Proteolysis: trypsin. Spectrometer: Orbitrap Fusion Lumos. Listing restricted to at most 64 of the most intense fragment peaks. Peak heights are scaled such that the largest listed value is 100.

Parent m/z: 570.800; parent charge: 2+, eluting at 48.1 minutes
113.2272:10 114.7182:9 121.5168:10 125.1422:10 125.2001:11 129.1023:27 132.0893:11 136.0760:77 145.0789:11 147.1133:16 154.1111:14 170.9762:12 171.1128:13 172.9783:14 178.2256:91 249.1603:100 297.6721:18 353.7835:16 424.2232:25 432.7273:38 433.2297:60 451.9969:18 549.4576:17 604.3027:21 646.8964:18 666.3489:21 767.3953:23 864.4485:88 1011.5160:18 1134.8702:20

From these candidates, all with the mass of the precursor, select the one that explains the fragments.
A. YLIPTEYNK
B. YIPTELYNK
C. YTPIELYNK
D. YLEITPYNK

B, namely YIPTELYNK. The b and y ion matches total 4 for A, 7 for B, 4 for C and 4 for D.

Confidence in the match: very strong
Annotation: {"129.1023": "y1-18", "136.0760": "immonium Y", "147.1133": "y1", "249.1603": "a2", "424.2232": "y3", "432.7273": "y7^2", "604.3027": "b5", "666.3489": "y5", "767.3953": "y6", "864.4485": "y7"}